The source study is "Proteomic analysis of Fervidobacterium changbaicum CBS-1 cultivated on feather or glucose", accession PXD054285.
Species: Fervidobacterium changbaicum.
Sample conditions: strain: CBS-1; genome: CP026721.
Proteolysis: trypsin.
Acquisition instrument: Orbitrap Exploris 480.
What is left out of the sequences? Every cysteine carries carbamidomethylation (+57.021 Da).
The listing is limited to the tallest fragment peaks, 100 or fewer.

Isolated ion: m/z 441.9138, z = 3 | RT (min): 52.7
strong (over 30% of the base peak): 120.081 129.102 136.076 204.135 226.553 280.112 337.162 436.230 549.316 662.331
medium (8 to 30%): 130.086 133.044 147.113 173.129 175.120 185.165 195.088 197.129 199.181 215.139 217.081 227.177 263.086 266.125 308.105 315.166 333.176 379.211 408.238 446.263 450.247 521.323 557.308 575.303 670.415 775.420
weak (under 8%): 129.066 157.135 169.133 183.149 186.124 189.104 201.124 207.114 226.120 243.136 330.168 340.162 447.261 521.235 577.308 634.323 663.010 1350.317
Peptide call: GHAAVLISEIEGK [0.99]
Molecular formula: C58H98N16O19
Calculated mass: 1322.7194 Da
Share of listed intensity explained: 45%
Backbone bonds with an ion: 11 of 12
Source protein: UPF0173 metal-dependent hydrolase CBS1_01450 (CBS1_01450, A0ABX5QQ28)
Protein's organism: Fervidobacterium changbaicum
Residues the ladder does not order: G1-H2
Explained peaks: 129.102 (y1-H2O) | 130.086 (y1-NH3) | 147.113 (y1) | 186.124 (y2-H2O) | 195.088 (b2) | 204.135 (y2) | 266.125 (b3) | 315.166 (y3-H2O) | 330.168 (int ISE) | 333.176 (y3) | 337.162 (b4) | 379.211 (y7-H2O++) | 408.238 (a5) | 436.230 (b5) | 446.263 (y4) | 521.323 (a6) | 549.316 (b6) | 575.303 (y5) | 662.331 (y6) | 775.420 (y7)